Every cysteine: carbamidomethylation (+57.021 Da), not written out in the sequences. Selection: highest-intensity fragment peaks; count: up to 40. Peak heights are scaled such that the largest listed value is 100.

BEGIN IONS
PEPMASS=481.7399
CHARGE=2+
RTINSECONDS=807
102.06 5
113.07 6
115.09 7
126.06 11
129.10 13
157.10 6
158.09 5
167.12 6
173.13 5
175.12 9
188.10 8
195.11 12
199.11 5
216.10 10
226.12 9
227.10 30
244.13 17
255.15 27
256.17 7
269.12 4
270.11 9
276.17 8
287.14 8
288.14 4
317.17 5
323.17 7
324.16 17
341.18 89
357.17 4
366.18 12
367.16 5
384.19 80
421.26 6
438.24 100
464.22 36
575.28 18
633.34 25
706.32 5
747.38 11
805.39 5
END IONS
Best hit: NGASDPFVR, probability 55%
Fragment ions: 633.34 [y(5)], 175.12 [y(1)], 421.26 [y(3)], 158.09 [y(1)-NH3], 317.17 [y(5)++]

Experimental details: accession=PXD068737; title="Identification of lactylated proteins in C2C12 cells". The specimen is from Mus musculus. The study examines a lactate-responsive subtype of mitochondria-derived vesicles in mouse C2C12 muscle cells. Cells treated with lactate were lysed and lactylated proteins were enriched by immunoprecipitation with an anti-lactyl-lysine antibody and identified by LC-MS/MS. A single immunoprecipitation run is deposited. Sample details: strain: C2C12; material: cells; treatment: lactate; dose: 50 mM; extract: anti-lactyl-lysine immunoprecipitation. The enzyme used for digestion was trypsin. Fragmentation by HCD; spectra measured on Orbitrap Exploris 480.